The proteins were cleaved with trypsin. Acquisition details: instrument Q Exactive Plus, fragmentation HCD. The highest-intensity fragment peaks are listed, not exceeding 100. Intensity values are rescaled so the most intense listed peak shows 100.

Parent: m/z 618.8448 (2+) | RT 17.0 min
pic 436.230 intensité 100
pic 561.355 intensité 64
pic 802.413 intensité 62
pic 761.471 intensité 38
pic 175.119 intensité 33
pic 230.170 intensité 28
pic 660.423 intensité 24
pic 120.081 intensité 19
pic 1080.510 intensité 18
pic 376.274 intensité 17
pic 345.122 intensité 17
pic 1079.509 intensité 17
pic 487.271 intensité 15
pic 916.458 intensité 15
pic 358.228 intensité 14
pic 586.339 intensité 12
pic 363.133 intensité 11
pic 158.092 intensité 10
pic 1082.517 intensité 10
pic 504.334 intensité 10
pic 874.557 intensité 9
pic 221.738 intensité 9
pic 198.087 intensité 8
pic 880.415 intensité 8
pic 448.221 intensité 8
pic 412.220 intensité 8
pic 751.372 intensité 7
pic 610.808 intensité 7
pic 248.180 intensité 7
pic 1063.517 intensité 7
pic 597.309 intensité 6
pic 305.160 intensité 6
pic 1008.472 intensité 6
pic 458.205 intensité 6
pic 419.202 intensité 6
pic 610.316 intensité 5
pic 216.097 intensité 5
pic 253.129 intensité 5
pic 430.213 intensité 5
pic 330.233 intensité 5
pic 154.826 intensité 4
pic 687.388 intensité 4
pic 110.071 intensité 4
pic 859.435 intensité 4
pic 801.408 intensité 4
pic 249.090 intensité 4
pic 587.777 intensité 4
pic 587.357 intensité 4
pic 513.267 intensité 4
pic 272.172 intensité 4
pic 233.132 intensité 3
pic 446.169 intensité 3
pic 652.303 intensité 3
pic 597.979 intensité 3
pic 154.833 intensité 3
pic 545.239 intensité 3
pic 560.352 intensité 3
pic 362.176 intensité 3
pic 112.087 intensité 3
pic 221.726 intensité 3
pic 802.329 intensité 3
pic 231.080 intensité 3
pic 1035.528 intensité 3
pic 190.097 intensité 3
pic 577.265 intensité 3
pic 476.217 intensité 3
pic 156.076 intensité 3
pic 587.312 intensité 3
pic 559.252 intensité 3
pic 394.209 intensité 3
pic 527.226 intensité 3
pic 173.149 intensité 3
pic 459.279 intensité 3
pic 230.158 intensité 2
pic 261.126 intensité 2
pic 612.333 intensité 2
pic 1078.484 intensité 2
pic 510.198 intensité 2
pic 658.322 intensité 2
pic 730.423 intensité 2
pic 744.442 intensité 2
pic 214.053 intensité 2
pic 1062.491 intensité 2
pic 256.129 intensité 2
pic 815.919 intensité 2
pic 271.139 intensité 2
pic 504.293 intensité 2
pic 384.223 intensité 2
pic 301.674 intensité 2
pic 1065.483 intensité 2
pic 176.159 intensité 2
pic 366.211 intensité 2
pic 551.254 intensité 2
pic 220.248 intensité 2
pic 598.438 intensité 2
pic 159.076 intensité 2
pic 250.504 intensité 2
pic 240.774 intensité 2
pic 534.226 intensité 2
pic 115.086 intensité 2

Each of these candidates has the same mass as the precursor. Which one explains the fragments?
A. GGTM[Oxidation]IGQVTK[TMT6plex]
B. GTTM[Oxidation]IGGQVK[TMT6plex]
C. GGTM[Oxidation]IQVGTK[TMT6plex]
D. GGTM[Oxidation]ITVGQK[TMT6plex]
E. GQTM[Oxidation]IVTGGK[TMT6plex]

Option D: GGTM[Oxidation]ITVGQK[TMT6plex].

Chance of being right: 99%
Interpreted peaks:
y1	376.274
y2	504.334
y3	561.355
y4	660.423
y5	761.471
y6	874.557
b3	216.097
b4	363.133
b5	476.217
b6	577.265
y5-NH3	744.442
b3-H2O	198.087
b4-H2O	345.122
b5-CH4SO	412.220
b5-H2O	458.205
b6-CH4SO	513.267
b6-H2O	559.252
b7-CH4SO	612.333
b7-H2O	658.322
a5	448.221
TM[Oxidation]I internal	362.176
intact tag	230.170